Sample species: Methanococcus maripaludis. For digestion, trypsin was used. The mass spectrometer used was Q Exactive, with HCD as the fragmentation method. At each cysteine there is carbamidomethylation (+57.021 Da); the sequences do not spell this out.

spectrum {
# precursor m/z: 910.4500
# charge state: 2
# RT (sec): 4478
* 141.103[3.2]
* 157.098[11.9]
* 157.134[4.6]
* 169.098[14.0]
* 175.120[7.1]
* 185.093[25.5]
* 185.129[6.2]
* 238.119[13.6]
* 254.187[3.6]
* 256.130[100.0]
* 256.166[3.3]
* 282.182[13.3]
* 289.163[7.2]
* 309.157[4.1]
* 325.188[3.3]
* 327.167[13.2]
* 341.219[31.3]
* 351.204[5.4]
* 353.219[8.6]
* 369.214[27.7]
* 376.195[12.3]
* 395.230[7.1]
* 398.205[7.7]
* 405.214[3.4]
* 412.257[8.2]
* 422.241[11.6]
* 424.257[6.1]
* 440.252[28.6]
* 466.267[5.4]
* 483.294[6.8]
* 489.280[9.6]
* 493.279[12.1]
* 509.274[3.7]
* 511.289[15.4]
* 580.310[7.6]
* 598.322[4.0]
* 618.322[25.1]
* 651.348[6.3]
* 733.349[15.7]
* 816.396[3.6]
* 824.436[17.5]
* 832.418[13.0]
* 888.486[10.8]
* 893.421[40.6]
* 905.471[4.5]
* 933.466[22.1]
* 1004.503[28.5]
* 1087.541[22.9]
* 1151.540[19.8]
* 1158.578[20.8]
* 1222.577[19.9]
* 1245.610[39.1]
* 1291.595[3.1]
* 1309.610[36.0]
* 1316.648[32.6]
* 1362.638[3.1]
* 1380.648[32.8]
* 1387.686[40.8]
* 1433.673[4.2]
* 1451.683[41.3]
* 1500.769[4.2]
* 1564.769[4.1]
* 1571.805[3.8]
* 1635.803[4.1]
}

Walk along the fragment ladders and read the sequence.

Taking the precursor at m/z 910.4500 with its charge of 2+, we get a neutral mass of 1818.885 Da.

y series read C-terminus first; origin at water plus a proton (19.018):
y1 175.120: +156.102 = R
y? 289.163: +114.043 = maybe N, or G + G
y? 376.195: +87.032 = S
y? 489.280: +113.085 = L/I
y? 618.322: +129.042 = E
y? 733.349: +115.027 = D
y? 832.418: +99.069 = V
y? 933.466: +101.048 = T
y? 1004.503: +71.037 = A
y? 1151.540: +147.037 = M(+15.99)
y? 1222.577: +71.037 = A
y? 1309.610: +87.033 = S
y? 1380.648: +71.038 = A
y? 1451.683: +71.035 = A
y? 1564.769: +113.086 = L/I
y? 1635.803: +71.034 = A
Gap from the last y ion to MH+: 184.09 = a gap that fits P + S (order open)

b series, read from the N-terminus, beginning at a proton (1.007):
b2 185.093: +184.086 = a gap that fits P + S (order open)
b3 256.130: +71.037 = A
b4 369.214: +113.084 = L/I
b5 440.252: +71.038 = A
b6 511.289: +71.037 = A
b7 598.322: +87.033 = S
b9 816.396: +218.074 = a gap that fits A + M(+15.99), or M + S (order open)
b? 1087.541: +271.145 = a gap that fits D + R (order open)

Reading, N- to C-terminus: (184.086 Da)ALAASAM[Oxidation]ATVDELS(114.043 Da)R (unresolved stretches are given as masses). L = Leu or Ile.

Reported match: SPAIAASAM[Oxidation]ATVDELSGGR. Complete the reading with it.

Gap 184.086 -> SP (184.085)
Gap 114.043 -> GG (114.043)
The peptide's calculated mass is 1818.878 Da.

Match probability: 99%
Peak labels:
175.120,y(1)
289.163,y(3)
376.195,y(4)
489.280,y(5)
618.322,y(6)
733.349,y(7)
832.418,y(8)
933.466,y(9)
1004.503,y(10)
1151.540,y(11)
1222.577,y(12)
1309.610,y(13)
1380.648,y(14)
1451.683,y(15)
1564.769,y(16)
1635.803,y(17)
185.093,b(2)
256.130,b(3)
369.214,b(4)
440.252,b(5)
511.289,b(6)
598.322,b(7)
816.396,b(9)
1087.541,b(12)
1158.578,y(12)-CH4SO
1245.610,y(13)-CH4SO
1291.595,y(13)-H2O
1316.648,y(14)-CH4SO
1362.638,y(14)-H2O
1387.686,y(15)-CH4SO
1433.673,y(15)-H2O
1500.769,y(16)-CH4SO
1571.805,y(17)-CH4SO
238.119,b(3)-H2O
351.204,b(4)-H2O
422.241,b(5)-H2O
493.279,b(6)-H2O
580.310,b(7)-H2O
651.348,b(8)-H2O
157.098,a(2)
341.219,a(4)
412.257,a(5)
483.294,a(6)
141.103,int PA-CO
157.134,int AI-CO
169.098,int PA
185.129,int AI
256.166,int AIA
282.182,int PAI
353.219,int PAIA
424.257,int PAIAA